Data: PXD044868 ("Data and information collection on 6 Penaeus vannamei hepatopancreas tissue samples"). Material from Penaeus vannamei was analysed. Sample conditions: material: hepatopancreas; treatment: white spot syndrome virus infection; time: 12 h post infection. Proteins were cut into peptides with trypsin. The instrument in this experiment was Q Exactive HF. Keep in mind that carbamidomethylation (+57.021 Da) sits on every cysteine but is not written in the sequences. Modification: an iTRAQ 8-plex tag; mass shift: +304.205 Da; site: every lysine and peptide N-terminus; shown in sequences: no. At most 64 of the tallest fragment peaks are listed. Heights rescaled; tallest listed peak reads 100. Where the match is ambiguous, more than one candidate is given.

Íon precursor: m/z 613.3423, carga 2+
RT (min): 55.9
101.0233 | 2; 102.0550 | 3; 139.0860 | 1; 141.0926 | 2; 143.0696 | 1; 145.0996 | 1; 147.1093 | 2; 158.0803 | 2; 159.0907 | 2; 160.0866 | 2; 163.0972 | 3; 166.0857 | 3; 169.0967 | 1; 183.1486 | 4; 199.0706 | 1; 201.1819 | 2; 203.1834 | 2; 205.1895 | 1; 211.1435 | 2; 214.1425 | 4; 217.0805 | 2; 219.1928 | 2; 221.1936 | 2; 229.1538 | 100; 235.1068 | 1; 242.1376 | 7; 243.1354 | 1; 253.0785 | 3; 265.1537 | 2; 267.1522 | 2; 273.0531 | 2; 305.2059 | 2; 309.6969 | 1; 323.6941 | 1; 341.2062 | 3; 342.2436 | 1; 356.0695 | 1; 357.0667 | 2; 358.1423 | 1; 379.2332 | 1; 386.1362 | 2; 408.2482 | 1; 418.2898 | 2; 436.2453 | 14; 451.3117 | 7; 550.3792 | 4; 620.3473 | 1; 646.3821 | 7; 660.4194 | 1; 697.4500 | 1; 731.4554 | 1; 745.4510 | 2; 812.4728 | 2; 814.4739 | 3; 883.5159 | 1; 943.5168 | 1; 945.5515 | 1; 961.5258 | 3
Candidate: MPIVSEVF [70%]
Measured neutral mass: 1224.670 Da
Fragment assignments:
102.06: immonium E
166.09: y1
265.15: y2
408.25: a1
436.25: b1
646.38: b3
745.45: b4
814.47: b5-H2O
943.52: b6-H2O
961.53: b6